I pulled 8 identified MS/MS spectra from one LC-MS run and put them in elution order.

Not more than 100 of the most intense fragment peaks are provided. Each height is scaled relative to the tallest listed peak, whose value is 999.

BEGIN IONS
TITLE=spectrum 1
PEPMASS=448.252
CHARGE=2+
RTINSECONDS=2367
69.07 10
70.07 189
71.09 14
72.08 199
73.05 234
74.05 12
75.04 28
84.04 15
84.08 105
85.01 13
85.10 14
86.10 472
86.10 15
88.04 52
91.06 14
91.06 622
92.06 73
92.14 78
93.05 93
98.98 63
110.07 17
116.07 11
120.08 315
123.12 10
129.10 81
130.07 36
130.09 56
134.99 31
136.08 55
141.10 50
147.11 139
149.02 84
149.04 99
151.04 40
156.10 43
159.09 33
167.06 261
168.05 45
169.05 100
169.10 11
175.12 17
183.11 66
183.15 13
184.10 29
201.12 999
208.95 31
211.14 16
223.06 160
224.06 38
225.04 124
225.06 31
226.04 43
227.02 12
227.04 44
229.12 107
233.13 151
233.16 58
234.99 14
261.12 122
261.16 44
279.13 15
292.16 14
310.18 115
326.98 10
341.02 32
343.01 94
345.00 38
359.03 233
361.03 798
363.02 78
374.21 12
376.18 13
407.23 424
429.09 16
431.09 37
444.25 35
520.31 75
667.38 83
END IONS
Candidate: DLFLPYK
Probability: 0.98
Theoretical neutral mass: 894.4851 Da
Cleavages seen: 5 of 6
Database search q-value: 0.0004
Explained peaks: 70.07 (P immonium); 84.08 (K-17 immonium); 86.10 (L/I immonium); 88.04 (a1); 120.08 (F immonium); 129.10 (y1-18); 130.09 (y1-17); 136.08 (Y immonium); 147.11 (y1); 201.12 (a2); 229.12 (b2); 292.16 (y2-18); 310.18 (y2); 374.21 (LPY internal); 376.18 (b3); 407.23 (y3); 520.31 (y4); 667.38 (y5)

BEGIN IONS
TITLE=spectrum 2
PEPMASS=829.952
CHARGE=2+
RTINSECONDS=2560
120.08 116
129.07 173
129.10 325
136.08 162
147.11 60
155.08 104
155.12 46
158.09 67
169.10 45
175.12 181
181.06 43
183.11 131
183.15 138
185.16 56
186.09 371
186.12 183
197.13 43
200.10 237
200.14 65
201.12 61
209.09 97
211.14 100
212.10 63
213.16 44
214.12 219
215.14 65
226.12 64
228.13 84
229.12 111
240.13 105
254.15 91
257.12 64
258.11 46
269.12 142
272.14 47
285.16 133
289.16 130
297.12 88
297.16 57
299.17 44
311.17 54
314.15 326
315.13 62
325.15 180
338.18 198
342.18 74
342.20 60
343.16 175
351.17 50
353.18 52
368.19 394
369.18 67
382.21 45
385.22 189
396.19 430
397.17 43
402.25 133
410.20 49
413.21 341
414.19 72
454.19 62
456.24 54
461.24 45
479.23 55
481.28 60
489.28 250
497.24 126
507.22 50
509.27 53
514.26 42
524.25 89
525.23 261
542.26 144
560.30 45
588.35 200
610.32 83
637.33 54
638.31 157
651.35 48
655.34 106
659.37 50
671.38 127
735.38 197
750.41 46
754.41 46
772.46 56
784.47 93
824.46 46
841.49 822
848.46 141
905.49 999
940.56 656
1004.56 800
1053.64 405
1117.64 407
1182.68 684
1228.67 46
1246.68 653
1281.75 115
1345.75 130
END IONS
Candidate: GAANVEIVGLM[Oxidation]VSLNR
Probability: 0.99
Theoretical neutral mass: 1657.8821 Da
Cleavages seen: 14 of 15
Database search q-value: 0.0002
Explained peaks: 129.07 (b2); 158.09 (y1-17); 175.12 (y1); 183.11 (SL-18 internal); 185.16 (IV-28 internal); 186.09 (AN internal); 186.12 (NV-28 internal); 200.10 (b3); 200.14 (LN-28 internal); 201.12 (SL internal); 213.16 (IV internal); 214.12 (NV internal); 228.13 (LN internal); 229.12 (VE internal); 257.12 (AAN internal); 272.14 (y2-17); 285.16 (ANV internal); 289.16 (y2); 297.12 (b4-17); 314.15 (b4); 325.15 (NVE-18 internal); 342.20 (VEI internal); 343.16 (NVE internal); 385.22 (y3-17); 396.19 (b5-17); 402.25 (y3); 413.21 (b5); 456.24 (NVEI internal); 489.28 (y4); 514.26 (a6); 524.25 (b6-18); 525.23 (b6-17); 542.26 (b6); 588.35 (y5); 637.33 (b7-18); 638.31 (b7-17); 655.34 (b7); 671.38 (y6-64); 735.38 (y6); 754.41 (b8); 784.47 (y7-64); 841.49 (y8-64); 848.46 (y7); 905.49 (y8); 940.56 (y9-64); 1004.56 (y9); 1053.64 (y10-64); 1117.64 (y10); 1182.68 (y11-64); 1228.67 (y11-18); 1246.68 (y11); 1281.75 (y12-64); 1345.75 (y12)

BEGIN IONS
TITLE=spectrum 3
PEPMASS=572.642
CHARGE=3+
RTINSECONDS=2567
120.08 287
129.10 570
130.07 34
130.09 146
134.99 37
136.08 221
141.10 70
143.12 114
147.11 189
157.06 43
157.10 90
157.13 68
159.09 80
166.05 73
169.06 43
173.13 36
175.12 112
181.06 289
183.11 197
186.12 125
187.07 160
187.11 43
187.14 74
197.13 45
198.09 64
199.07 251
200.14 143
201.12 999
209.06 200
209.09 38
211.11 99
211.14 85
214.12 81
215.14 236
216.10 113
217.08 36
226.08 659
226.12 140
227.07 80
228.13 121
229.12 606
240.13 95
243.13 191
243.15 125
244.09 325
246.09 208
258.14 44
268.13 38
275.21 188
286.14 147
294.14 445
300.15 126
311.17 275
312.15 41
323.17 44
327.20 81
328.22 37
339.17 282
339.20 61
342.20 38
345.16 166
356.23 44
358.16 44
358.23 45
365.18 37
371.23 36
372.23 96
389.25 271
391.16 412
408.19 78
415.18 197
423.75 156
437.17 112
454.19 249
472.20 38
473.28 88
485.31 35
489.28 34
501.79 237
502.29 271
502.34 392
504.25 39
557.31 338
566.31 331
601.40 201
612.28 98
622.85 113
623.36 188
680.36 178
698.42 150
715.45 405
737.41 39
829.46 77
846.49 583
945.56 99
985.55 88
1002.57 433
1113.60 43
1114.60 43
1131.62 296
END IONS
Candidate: ENLDIEGVMNVLNKK
Probability: 0.99
Theoretical neutral mass: 1714.8924 Da
Cleavages seen: 13 of 14
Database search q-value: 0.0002
Explained peaks: 129.10 (y1-18); 130.09 (y1-17); 147.11 (y1); 157.10 (GV internal); 169.06 (EG-18 internal); 186.12 (NV-28 internal); 187.07 (EG internal); 200.14 (NL-28 internal); 201.12 (LD-28 internal); 214.12 (NV internal); 215.14 (IE-28 internal); 216.10 (a2); 226.08 (b2-18); 227.07 (b2-17); 228.13 (NL internal); 229.12 (LD internal); 243.13 (IE internal); 243.15 (NK internal); 244.09 (b2); 246.09 (MN internal); 268.13 (EGV-18 internal); 275.21 (y2); 286.14 (EGV internal); 300.15 (IEG internal); 327.20 (NVL internal); 339.17 (b3-18); 342.20 (LDI internal); 345.16 (VMN internal); 356.23 (LNK internal); 358.16 (DIE internal); 358.23 (y6^2); 372.23 (y3-17); 389.25 (y3); 415.18 (DIEG internal); 423.75 (y7^2); 454.19 (b4-18); 472.20 (b4); 473.28 (y8^2); 485.31 (y4-17); 501.79 (y9^2); 502.29 (y9^2 iso1); 502.34 (y4); 557.31 (y10-18^2); 566.31 (y10^2); 601.40 (y5); 622.85 (y11^2); 680.36 (y12^2); 698.42 (y6-17); 715.45 (y6); 829.46 (y7-17); 846.49 (y7); 945.56 (y8); 985.55 (y9-17); 1002.57 (y9); 1113.60 (y10-18); 1114.60 (y10-17); 1131.62 (y10)

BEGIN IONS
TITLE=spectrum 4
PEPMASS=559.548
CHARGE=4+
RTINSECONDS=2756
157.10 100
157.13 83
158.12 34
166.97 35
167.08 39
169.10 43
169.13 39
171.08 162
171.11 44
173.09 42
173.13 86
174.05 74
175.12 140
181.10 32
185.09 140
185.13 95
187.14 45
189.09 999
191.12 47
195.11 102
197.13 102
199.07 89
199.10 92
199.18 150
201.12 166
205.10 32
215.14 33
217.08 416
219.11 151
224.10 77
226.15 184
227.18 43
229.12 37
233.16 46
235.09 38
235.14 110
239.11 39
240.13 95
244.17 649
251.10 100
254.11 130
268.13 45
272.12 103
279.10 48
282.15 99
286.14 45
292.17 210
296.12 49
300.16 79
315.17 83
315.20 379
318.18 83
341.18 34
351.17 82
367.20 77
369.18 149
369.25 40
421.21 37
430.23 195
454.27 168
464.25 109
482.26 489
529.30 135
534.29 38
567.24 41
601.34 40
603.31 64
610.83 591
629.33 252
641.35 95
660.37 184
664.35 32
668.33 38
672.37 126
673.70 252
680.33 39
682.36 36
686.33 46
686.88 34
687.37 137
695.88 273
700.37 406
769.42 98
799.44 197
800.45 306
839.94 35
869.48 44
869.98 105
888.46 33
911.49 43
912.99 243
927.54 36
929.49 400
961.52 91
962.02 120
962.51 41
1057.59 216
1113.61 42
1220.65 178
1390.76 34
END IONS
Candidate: DTPPSSLFAVYKELEKDAPK
Probability: 0.99
Theoretical neutral mass: 2234.1471 Da
Cleavages seen: 15 of 19
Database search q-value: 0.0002
Explained peaks: 157.10 (PS-28 internal); 167.08 (PS-18 internal); 169.10 (AP internal); 171.11 (AV internal); 173.13 (SL-28 internal); 185.09 (PS internal); 189.09 (a2); 191.12 (FA-28 internal); 195.11 (PP internal); 199.07 (b2-18); 201.12 (SL internal); 217.08 (b2); 219.11 (FA internal); 226.15 (y2-18); 244.17 (y2); 254.11 (PSS-18 internal); 272.12 (PSS internal); 282.15 (PPS internal); 286.14 (a3); 292.17 (YK internal); 296.12 (b3-18); 315.17 (KDA internal); 315.20 (y3); 318.18 (FAV internal); 369.18 (PPSS internal); 421.21 (YKE internal); 430.23 (y4); 482.26 (PPSSL internal); 529.30 (y9^2); 534.29 (YKEL internal); 567.24 (b6-18); 603.31 (PSSLFA internal); 610.83 (y10^2); 629.33 (PPSSLF internal); 641.35 (y17^3); 660.37 (y11^2); 673.70 (y18^3); 680.33 (b7-18); 686.88 (y12-18^2); 687.37 (y6); 695.88 (y12^2); 769.42 (y13^2); 800.45 (y7); 869.48 (y15^2); 911.49 (y8-18); 912.99 (y16^2); 929.49 (y8); 961.52 (y17^2); 962.02 (y17^2 iso1); 1057.59 (y9); 1220.65 (y10); 1390.76 (y12)

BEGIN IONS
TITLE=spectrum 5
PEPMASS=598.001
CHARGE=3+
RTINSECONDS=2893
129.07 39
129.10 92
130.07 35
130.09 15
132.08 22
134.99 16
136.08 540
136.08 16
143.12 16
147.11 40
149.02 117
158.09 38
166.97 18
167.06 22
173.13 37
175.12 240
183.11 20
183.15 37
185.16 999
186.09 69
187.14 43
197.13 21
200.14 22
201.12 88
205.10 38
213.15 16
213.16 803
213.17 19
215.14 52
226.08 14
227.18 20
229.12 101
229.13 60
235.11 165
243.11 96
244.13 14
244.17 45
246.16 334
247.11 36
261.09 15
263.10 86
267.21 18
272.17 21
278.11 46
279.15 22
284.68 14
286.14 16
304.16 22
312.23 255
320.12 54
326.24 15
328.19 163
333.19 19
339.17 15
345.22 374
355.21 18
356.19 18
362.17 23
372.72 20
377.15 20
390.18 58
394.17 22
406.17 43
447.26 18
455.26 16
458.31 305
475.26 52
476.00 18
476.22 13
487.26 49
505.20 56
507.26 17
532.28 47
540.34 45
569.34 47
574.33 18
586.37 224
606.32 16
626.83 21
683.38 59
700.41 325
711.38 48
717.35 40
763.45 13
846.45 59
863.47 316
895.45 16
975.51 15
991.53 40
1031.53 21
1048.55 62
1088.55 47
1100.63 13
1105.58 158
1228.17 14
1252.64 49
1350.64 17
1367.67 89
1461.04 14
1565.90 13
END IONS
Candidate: VIVIDFGGQYNQLVAR
Probability: 0.99
Theoretical neutral mass: 1790.9679 Da
Cleavages seen: 14 of 15
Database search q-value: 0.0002
Explained peaks: 136.08 (Y immonium); 158.09 (y1-17); 175.12 (y1); 185.16 (a2); 186.09 (GQ internal); 201.12 (ID-28 internal); 205.10 (FG internal); 213.16 (b2); 229.12 (ID internal); 229.13 (y2-17); 235.11 (DF-28 internal); 243.11 (NQ internal); 246.16 (y2); 263.10 (DF internal); 278.11 (YN internal); 312.23 (b3); 320.12 (DFG internal); 326.24 (IVI internal); 328.19 (VID internal); 345.22 (y3); 356.19 (NQL internal); 377.15 (DFGG internal); 390.18 (FGGQ internal); 406.17 (QYN internal); 455.26 (NQLV internal); 458.31 (y4); 475.26 (VIDF internal); 540.34 (b5); 569.34 (y5-17); 586.37 (y5); 626.83 (y11^2); 683.38 (y6-17); 700.41 (y6); 846.45 (y7-17); 863.47 (y7); 991.53 (y8); 1031.53 (y9-17); 1048.55 (y9); 1088.55 (y10-17); 1105.58 (y10); 1252.64 (y11); 1350.64 (y12-17); 1367.67 (y12)

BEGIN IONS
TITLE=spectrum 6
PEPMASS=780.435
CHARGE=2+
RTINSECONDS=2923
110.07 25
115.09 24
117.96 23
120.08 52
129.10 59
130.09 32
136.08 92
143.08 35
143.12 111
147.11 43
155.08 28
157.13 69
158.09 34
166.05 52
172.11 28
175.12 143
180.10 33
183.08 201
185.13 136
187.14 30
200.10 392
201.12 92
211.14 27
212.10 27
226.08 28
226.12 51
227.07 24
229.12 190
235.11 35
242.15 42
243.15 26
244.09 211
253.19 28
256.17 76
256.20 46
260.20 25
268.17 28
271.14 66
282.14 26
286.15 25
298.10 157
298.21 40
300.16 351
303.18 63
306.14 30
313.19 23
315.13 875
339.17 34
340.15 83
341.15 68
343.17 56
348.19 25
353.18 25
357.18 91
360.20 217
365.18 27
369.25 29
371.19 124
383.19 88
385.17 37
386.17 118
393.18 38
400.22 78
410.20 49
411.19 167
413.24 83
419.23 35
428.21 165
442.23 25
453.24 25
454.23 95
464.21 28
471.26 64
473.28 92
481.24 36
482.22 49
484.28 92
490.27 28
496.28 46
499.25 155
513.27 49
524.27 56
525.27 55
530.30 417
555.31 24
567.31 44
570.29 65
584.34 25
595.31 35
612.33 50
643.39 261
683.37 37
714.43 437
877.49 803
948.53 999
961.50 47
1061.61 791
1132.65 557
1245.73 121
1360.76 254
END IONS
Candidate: AQDLALAYALGIGGAR
Probability: 0.99
Theoretical neutral mass: 1558.8467 Da
Cleavages seen: 13 of 15
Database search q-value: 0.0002
Explained peaks: 136.08 (Y immonium); 157.13 (LA-28 internal); 158.09 (y1-17); 172.11 (a2); 175.12 (y1); 183.08 (b2-17); 185.13 (LA internal); 200.10 (b2); 201.12 (DL-28 internal); 229.12 (DL internal); 235.11 (AY internal); 242.15 (ALG internal); 244.09 (QD internal); 256.17 (ALA internal); 286.15 (y3-17); 298.10 (b3-17); 298.21 (LAL internal); 300.16 (DLA internal); 303.18 (y3); 306.14 (AYA internal); 315.13 (b3); 343.17 (y4-17); 348.19 (LAY internal); 357.18 (QDL internal); 360.20 (y4); 369.25 (LALA internal); 400.22 (a4); 410.20 (b4-18); 411.19 (b4-17); 413.24 (DLAL internal); 419.23 (ALAY internal); 428.21 (b4); 471.26 (a5); 473.28 (y5); 481.24 (b5-18); 482.22 (b5-17); 499.25 (b5); 513.27 (y6-17); 530.30 (y6); 584.34 (a6); 595.31 (b6-17); 612.33 (b6); 643.39 (y7); 683.37 (b7); 714.43 (y8); 877.49 (y9); 948.53 (y10); 1061.61 (y11); 1132.65 (y12); 1245.73 (y13); 1360.76 (y14)

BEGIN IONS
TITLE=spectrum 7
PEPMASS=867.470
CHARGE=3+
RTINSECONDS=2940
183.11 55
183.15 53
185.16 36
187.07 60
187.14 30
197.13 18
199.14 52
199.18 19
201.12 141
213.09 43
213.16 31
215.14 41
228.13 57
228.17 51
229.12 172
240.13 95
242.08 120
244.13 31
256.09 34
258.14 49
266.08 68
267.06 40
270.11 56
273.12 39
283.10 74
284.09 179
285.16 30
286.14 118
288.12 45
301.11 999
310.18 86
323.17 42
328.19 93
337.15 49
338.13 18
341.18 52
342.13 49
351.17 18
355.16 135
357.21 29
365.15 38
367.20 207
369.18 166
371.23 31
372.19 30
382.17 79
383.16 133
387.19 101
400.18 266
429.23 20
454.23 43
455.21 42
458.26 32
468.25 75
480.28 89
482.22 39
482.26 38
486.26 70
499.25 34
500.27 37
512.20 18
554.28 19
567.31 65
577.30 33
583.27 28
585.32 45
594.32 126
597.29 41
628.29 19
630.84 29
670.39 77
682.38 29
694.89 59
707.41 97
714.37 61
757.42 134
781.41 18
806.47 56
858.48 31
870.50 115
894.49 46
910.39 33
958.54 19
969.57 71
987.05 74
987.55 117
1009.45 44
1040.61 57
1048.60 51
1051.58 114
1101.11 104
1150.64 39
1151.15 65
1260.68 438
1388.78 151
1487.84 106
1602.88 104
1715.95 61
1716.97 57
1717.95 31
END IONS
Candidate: NGEVVEGTVIDVKPDEIVLNIGYK
Probability: 0.99
Theoretical neutral mass: 2599.3745 Da
Cleavages seen: 17 of 23
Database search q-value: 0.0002
Explained peaks: 183.11 (TV-18 internal); 185.16 (VI-28 internal); 187.07 (GE internal); 199.14 (VV internal); 201.12 (TV internal); 213.09 (PD internal); 213.16 (VI internal); 228.13 (LN internal); 228.17 (VK internal); 229.12 (EV internal); 240.13 (GTV-18 internal); 258.14 (GTV internal); 270.11 (EGT-18 internal); 273.12 (a3); 283.10 (b3-18); 284.09 (b3-17); 285.16 (NIG internal); 286.14 (GEV internal); 288.12 (EGT internal); 301.11 (b3); 310.18 (y2); 328.19 (EVV internal); 341.18 (KPD internal); 342.13 (PDE internal); 367.20 (y3); 371.23 (GTVI internal); 372.19 (a4); 382.17 (b4-18); 383.16 (b4-17); 387.19 (VEGT internal); 400.18 (b4); 429.23 (TVID internal); 455.21 (PDEI internal); 480.28 (y4); 482.22 (b5-17); 499.25 (b5); 554.28 (PDEIV internal); 577.30 (y5-17); 594.32 (y5); 628.29 (b6); 630.84 (y11^2); 694.89 (y12^2); 707.41 (y6); 806.47 (y7); 858.48 (y15^2); 958.54 (y17^2); 987.05 (y18^2); 987.55 (y18^2 iso1); 1048.60 (y9); 1051.58 (y19^2); 1101.11 (y20^2); 1150.64 (y21^2); 1151.15 (y21^2 iso1); 1260.68 (y11); 1388.78 (y12); 1487.84 (y13); 1602.88 (y14); 1715.95 (y15)

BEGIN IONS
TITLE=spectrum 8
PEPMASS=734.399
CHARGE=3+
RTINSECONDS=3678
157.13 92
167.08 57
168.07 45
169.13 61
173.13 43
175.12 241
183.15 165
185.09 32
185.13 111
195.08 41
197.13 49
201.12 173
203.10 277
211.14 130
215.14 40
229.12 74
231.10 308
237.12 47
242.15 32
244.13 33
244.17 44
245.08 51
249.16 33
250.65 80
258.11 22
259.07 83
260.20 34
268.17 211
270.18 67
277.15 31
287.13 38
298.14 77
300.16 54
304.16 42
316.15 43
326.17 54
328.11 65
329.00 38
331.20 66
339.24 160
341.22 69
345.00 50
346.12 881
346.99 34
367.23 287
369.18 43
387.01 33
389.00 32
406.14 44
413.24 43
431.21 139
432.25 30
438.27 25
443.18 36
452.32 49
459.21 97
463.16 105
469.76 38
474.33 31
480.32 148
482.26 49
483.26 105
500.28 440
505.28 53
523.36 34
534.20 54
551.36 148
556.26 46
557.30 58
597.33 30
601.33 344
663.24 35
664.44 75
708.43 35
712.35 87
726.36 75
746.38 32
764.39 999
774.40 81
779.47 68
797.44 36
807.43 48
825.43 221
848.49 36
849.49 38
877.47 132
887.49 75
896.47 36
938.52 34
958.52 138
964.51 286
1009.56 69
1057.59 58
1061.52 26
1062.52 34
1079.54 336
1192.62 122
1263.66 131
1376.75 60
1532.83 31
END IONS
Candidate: TEDIPIGVIAIDSIYTPVER
Probability: 0.99
Theoretical neutral mass: 2200.1627 Da
Cleavages seen: 17 of 19
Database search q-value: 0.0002
Explained peaks: 157.13 (IA-28 internal); 169.13 (PV-28 internal); 173.13 (SI-28 internal); 175.12 (y1); 183.15 (IP-28 internal); 185.13 (IA internal); 197.13 (PV internal); 201.12 (SI internal); 203.10 (a2); 211.14 (IP internal); 229.12 (DI internal); 231.10 (b2); 245.08 (ED internal); 249.16 (IY-28 internal); 250.65 (y4^2); 268.17 (PIG internal); 270.18 (IGV internal); 277.15 (IY internal); 287.13 (y2-17); 298.14 (IDS-18 internal); 300.16 (AID internal); 304.16 (y2); 316.15 (IDS internal); 326.17 (DIP internal); 328.11 (b3-18); 341.22 (GVIA internal); 346.12 (b3); 367.23 (PIGV internal); 413.24 (IAID internal); 431.21 (a4); 459.21 (b4); 480.32 (PIGVI internal); 483.26 (y4-17); 500.28 (y4); 551.36 (PIGVIA internal); 556.26 (b5); 601.33 (y5); 726.36 (b7); 746.38 (y6-18); 764.39 (y6); 797.44 (a8); 807.43 (b8-18); 825.43 (b8); 877.47 (y7); 938.52 (b9); 964.51 (y8); 1009.56 (b10); 1061.52 (y9-18); 1062.52 (y9-17); 1079.54 (y9); 1192.62 (y10); 1263.66 (y11); 1376.75 (y12); 1532.83 (y14)

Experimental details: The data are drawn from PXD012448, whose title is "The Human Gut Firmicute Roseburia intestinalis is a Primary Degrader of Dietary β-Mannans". The biological source of the sample is Roseburia intestinalis L1-82. Recorded for this sample: strain: L1-82; genome: PRJNA30005; medium: YCFA with 0.5% acetylated galactoglucomannan; time: mid-exponential phase. The enzyme used for digestion was trypsin. The mass spectrometer used was Q Exactive, with HCD as the fragmentation method.